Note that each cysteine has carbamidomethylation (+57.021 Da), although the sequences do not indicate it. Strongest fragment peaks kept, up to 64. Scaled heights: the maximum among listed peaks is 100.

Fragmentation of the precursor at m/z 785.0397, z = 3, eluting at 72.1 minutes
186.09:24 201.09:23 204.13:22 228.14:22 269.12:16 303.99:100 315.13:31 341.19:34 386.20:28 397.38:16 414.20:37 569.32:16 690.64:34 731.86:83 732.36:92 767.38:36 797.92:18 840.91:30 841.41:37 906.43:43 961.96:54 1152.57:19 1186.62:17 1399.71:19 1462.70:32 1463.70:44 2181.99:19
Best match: GGAEVQMFAPDVSQMHVIDHGK
Confidence: 0.90
Not ruled out: nothing close
Chemical formula: C101H157N29O32S2
Calculated monoisotopic mass: 2352.0991 Da
Precursor error: -0.8 ppm
Matched intensity: 71%
Cleavages seen: 9 of 21
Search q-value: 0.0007
Protein match: Glutamine amidotransferase-like class 1 domain-containing protein 3, mitochondrial (gatd3, F1QCN0)
Organism: Danio rerio
Neutral mass: 2352.097 Da
Order not shown by the fragments: G1-A3, P10-D19, G21-K22
Peak assignments: y2 at 204.13 | y3 at 341.19 | y13 at 1462.70 | y13^2+ at 731.86 | y14^2+ at 767.38 | y15^2+ at 840.91 | y16^2+ at 906.43 | b3 at 186.09 | b4 at 315.13 | b5 at 414.20 | y17-17^2+ at 961.96 | a5 at 386.20 | int AE at 201.09 | int VQ at 228.14 | y13^2+ iso1 at 732.36 | y15^2+ iso1 at 841.41 | y13 iso1 at 1463.70

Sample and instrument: Material from Danio rerio was analysed. Sample details: material: photoreceptor outer segments (retina); genotype: wild type sibling; time: adult, 5 months; extract: sucrose gradient enriched outer segments. Digestion protease: trypsin. Mass spectrometer: Q Exactive HF. Fragmentation method: HCD.